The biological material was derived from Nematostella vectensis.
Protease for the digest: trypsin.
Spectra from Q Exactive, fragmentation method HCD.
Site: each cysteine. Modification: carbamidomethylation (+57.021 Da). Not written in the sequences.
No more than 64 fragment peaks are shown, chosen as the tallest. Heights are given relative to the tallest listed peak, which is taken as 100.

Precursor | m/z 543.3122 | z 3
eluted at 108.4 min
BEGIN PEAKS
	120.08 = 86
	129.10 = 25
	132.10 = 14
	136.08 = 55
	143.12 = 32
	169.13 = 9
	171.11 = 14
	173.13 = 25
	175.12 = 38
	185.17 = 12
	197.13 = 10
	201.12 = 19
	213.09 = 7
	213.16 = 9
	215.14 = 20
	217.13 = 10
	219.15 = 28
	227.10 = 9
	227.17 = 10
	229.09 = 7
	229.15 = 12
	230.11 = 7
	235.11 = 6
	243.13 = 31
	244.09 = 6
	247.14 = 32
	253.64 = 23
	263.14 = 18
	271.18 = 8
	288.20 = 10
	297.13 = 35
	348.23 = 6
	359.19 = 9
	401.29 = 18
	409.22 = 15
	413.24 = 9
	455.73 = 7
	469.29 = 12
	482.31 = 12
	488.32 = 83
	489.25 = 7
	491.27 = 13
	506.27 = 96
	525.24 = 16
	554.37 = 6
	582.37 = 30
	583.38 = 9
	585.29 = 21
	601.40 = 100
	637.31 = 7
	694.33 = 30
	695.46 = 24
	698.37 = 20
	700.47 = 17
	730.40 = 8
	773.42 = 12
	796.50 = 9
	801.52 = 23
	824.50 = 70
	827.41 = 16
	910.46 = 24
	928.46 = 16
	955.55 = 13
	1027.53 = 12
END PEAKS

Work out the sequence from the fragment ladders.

For the precursor at m/z 543.3122 in charge state 3+, the neutral mass is 1626.915 Da.

The y ions, taken from the C-terminus, build up from water plus a proton (19.018):
y1 175.12: +156.10 = R
y2 288.20: +113.08 = L/I
y3 401.29: +113.09 = L/I
y4 488.32: +87.03 = S
y5 601.40: +113.08 = L/I
y6 700.47: +99.07 = V
y7 801.52: +101.05 = T
From: last y ion; to: whole peptide (MH+); difference: 826.40 = a gap, not read here

Take a proton (1.007) as the start and read the b series from the N-terminus:
b? 359.19: +358.18 = a gap, not read here
b? 585.29: +226.10 = possibly E + P
b? 698.37: +113.08 = L/I
b? 827.41: +129.04 = E
b? 928.46: +101.05 = T
b? 1027.53: +99.07 = V

Combined: [gap 358.18][gap 226.10]LETVLSLLR. These steps give only the mass of each gap. Any L could be I.

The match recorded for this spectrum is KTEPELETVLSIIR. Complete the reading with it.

358.18: KTE, 358.185 by calculation
226.10: PE, 226.095 by calculation
Peptide mass: 1626.919 Da (calculated).

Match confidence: 99%
Labelled peaks:
y5: 601.40
y4: 488.32
y1: 175.12
b8-H2O: 910.46
y7: 801.52
b5: 585.29
b6: 698.37
y3: 401.29
y6: 700.47
b8: 928.46
b7: 827.41
b9: 1027.53
y2: 288.20
b3: 359.19
y2-NH3: 271.18
b8-H2O^2+: 455.73